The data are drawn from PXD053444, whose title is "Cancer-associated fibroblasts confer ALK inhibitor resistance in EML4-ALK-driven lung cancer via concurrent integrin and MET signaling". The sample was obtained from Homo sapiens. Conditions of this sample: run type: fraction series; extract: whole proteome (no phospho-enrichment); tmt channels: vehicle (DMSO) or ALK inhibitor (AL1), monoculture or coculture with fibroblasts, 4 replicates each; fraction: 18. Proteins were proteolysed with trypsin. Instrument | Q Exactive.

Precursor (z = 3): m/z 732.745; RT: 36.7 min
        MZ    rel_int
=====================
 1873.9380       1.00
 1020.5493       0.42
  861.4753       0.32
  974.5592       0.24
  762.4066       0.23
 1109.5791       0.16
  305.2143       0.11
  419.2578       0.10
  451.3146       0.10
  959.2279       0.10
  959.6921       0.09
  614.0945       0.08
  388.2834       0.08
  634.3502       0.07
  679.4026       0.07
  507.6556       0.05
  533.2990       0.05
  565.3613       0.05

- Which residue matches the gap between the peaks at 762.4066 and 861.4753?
  Gap 99.0687: valine (V), residue mass 99.0684.

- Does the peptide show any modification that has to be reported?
  Yes. To be listed: a TMTpro tag on the N-terminus, carbamidomethylation on C9 and a TMTpro tag on K13.

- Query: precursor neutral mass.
  2195.213 Da, from (m/z − 1.00728) × 3.

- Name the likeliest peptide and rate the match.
  [TMTpro]-NNTQVLINC[Carbamidomethyl]RNNK[TMTpro], near certain

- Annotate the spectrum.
  b(5) at 861.4753 | b(6) at 974.5592 | b(4) at 762.4066 | y(6) at 1109.5791 | whole tag at 305.2143 | b(1) at 419.2578 | y(1) at 451.3146 | b(3) at 634.3502 | y(3) at 679.4026 | b(2) at 533.2990 | y(2) at 565.3613

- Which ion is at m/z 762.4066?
  The peak at m/z 762.4066 is b(4): the first 4 residues (NNTQ), charge 1+.